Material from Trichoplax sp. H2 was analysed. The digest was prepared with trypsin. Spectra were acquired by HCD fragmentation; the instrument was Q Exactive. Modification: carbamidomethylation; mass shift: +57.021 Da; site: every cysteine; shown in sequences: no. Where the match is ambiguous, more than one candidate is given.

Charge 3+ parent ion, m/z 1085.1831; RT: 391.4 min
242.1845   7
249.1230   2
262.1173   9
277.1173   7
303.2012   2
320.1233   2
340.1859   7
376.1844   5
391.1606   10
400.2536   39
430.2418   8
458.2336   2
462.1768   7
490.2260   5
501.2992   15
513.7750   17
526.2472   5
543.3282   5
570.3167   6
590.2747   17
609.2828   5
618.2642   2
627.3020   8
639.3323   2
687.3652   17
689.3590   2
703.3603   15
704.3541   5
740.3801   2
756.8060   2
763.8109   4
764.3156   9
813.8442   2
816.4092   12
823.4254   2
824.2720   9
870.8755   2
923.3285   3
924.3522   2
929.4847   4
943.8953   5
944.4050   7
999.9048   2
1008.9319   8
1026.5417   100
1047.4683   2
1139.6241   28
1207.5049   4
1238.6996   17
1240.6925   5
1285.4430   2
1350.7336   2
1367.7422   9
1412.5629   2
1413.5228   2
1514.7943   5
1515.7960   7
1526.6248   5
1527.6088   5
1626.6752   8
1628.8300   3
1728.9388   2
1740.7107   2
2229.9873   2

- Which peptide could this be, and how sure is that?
  1. IKGPFCPCSCFGDVNFEVLPLEGETPVGK | secure, 99%

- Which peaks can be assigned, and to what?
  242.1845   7 b2+
249.1230   2 int(FE-CO)
262.1173   9 int(NF)
277.1173   7 int(FE)
303.2012   2 y3+
320.1233   2 int(FGD)
340.1859   7 int(PLE)
376.1844   5 int(FEV)
391.1606   10 int(NFE)
400.2536   39 y4+
430.2418   8 int(KGPF)
458.2336   2 n/a
462.1768   7 int(GPFC)
490.2260   5 int(VNFE)
501.2992   15 y5+
513.7750   17 y10++
526.2472   5 int(PLEGE)
543.3282   5 b5+
570.3167   6 y11++
590.2747   17 n/a
609.2828   5 n/a
618.2642   2 n/a
627.3020   8 n/a
639.3323   2 n/a
687.3652   17 y7+
689.3590   2 n/a
703.3603   15 b6+
704.3541   5 n/a
740.3801   2 n/a
756.8060   2 n/a
763.8109   4 b13++
764.3156   9 n/a
813.8442   2 n/a
816.4092   12 y8+
823.4254   2 n/a
824.2720   9 n/a
870.8755   2 n/a
923.3285   3 n/a
924.3522   2 n/a
929.4847   4 y9+
943.8953   5 b16++
944.4050   7 b16++ M+1
999.9048   2 b17-NH3++
1008.9319   8 n/a
1026.5417   100 y10+
1047.4683   2 b9+
1139.6241   28 y11+
1207.5049   4 b10+
1238.6996   17 y12+
1240.6925   5 n/a
1285.4430   2 n/a
1350.7336   2 y13-NH3+
1367.7422   9 y13+
1412.5629   2 n/a
1413.5228   2 n/a
1514.7943   5 y14+
1515.7960   7 y14+ M+1
1526.6248   5 b13+
1527.6088   5 n/a
1626.6752   8 n/a
1628.8300   3 y15+
1728.9388   2 n/a
1740.7107   2 n/a
2229.9873   2 n/a

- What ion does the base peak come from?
  m/z 1026.5417 = y10+; the last 10 residues (PLEGETPVGK), charge 1+.

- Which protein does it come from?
  Phospholipid scramblase (TRIADDRAFT_24205, B3RTR2, Trichoplax adhaerens), residues 145 to 173.

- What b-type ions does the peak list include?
  b2, b5, b6, b9, b10, b13 and b16.